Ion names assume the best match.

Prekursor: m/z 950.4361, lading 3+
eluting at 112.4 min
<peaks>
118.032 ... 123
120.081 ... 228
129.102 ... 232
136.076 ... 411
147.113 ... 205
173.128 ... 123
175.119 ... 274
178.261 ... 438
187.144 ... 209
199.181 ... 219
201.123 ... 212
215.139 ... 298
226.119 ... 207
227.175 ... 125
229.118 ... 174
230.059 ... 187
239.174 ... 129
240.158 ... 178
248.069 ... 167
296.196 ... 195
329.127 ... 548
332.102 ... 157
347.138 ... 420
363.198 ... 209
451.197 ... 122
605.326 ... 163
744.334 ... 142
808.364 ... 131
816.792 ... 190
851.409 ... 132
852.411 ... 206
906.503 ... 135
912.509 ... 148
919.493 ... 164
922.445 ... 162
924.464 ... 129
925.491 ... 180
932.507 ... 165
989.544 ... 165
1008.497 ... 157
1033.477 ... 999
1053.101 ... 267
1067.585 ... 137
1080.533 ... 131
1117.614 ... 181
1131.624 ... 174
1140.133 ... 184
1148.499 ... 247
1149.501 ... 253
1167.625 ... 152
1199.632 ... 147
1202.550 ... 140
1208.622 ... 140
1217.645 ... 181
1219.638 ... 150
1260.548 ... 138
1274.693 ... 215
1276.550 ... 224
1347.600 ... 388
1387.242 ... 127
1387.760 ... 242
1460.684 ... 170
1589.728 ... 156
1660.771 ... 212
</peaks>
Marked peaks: [(147.113, "y1"), (808.364, "y6"), (1033.477, "y8"), (1148.499, "y9"), (1276.550, "y10"), (1347.600, "y11"), (1460.684, "y12"), (1589.728, "y13"), (1660.771, "y14"), (1202.550, "y21(2+)"), (248.069, "b2"), (347.138, "b3"), (129.102, "y1-H2O"), (230.059, "b2-H2O"), (329.127, "b3-H2O"), (332.102, "int C(cam)GN"), (136.076, "Imm-Y"), (1149.501, "y9 iso1")]
Rank 1: C(cam)SVVEAC(cam)GNIVAELAQDPQTMEHYK, secure, 99%
Mods: carbamidomethylation on C1 and carbamidomethylation on C7
Chemical formula: C119H189N33O42S3
Monoisotopic mass: 2848.2830 Da
Precursor error: +1.2 ppm
Backbone bonds with an ion: 12 of 24
Protein match: Condensin complex subunit 1 (YCS4, Q06156)
Residues: 329-353
Organism: Saccharomyces cerevisiae
Measured neutral mass: 2848.286 Da
Order not shown by the fragments: C1-S2, E5-V11, P18-Q19, T20-Y24

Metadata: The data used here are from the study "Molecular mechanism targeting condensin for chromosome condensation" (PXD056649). Sample: Saccharomyces cerevisiae. Sample conditions: material: recombinant full-length Sgo1 with condensin holo-complex; treatment: BS3 crosslinking; extract: gel band, GluC then trypsin digest. The peptides come from proteins digested with trypsin. The measurements were made on Orbitrap Fusion Lumos.